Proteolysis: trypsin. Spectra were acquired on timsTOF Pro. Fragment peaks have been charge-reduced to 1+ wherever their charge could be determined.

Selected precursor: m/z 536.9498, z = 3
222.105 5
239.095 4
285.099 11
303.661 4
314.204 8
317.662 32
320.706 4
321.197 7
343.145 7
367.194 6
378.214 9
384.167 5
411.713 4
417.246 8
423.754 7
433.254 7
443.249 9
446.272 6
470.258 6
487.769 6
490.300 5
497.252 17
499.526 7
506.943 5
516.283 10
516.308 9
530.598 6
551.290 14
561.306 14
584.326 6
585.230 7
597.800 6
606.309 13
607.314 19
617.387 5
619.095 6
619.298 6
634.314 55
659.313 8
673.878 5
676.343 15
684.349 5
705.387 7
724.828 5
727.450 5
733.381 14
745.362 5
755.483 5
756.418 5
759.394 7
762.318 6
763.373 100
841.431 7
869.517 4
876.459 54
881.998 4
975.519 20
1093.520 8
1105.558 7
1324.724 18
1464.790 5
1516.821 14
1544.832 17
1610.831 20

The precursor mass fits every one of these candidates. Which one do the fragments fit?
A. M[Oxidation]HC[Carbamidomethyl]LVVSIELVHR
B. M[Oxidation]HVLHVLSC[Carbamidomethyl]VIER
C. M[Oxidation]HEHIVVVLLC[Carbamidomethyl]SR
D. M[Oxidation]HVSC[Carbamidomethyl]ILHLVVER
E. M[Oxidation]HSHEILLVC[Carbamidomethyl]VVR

B, which is M[Oxidation]HVLHVLSC[Carbamidomethyl]VIER. Totals of matched b and y ions: 2 for A, 15 for B, 3 for C, 3 for D and 2 for E.

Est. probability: 0.99
Ion assignments:
| m/z | ion |
|---|---|
| 417.246 | y3+ +IER |
| 516.308 | y4+ +V |
| 676.343 | y5+ +C[Carbamidomethyl] |
| 763.373 | y6+ +S |
| 876.459 | y7+ +L |
| 975.519 | y8+ +V |
| 1324.724 | y11+ +VLH |
| 285.099 | b2+ +M[Oxidation]H |
| 384.167 | b3+ +V |
| 497.252 | b4+ +L |
| 634.314 | b5+ +H |
| 317.662 | b5++ |
| 733.381 | b6+ +V |
| 367.194 | b6++ |
| 1093.520 | b9+ +LSC[Carbamidomethyl] |
| 659.313 | y5-NH3+ |
| 745.362 | y6-H2O+ |
| 433.254 | b4-CH4SO+ |
| 705.387 | a6+ |